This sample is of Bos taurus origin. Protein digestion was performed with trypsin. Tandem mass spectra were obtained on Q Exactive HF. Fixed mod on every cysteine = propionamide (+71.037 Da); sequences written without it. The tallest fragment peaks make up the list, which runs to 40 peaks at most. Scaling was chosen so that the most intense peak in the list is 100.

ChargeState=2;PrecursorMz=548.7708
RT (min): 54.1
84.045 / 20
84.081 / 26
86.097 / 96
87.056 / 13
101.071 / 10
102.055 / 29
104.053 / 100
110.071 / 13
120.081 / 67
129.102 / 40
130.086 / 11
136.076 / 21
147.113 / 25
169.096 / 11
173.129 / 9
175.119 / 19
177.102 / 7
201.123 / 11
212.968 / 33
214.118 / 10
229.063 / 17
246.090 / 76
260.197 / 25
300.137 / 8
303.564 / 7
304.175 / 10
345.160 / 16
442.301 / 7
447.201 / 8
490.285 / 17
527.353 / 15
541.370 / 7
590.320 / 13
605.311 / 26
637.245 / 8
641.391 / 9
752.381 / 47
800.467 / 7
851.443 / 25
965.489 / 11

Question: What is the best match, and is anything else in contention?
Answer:
  MNVFDTELK	0.99

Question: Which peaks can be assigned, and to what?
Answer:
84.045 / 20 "imm(E-18)"
84.081 / 26 "imm(K-17)"
86.097 / 96 "imm(L/I)"
87.056 / 13 "imm(N)"
101.071 / 10 "none"
102.055 / 29 "imm(E)"
104.053 / 100 "imm(M)"
110.071 / 13 "none"
120.081 / 67 "imm(F)"
129.102 / 40 "y1-18"
130.086 / 11 "y1-17"
136.076 / 21 "none"
147.113 / 25 "y1"
169.096 / 11 "none"
173.129 / 9 "none"
175.119 / 19 "none"
177.102 / 7 "none"
201.123 / 11 "none"
212.968 / 33 "none"
214.118 / 10 "internal-NV"
229.063 / 17 "b2-17"
246.090 / 76 "b2"
260.197 / 25 "y2"
300.137 / 8 "none"
303.564 / 7 "none"
304.175 / 10 "none"
345.160 / 16 "b3"
442.301 / 7 "none"
447.201 / 8 "none"
490.285 / 17 "y4"
527.353 / 15 "none"
541.370 / 7 "none"
590.320 / 13 "none"
605.311 / 26 "y5"
637.245 / 8 "none"
641.391 / 9 "none"
752.381 / 47 "y6"
800.467 / 7 "none"
851.443 / 25 "y7"
965.489 / 11 "y8"

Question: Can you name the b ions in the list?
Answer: b2 and b3.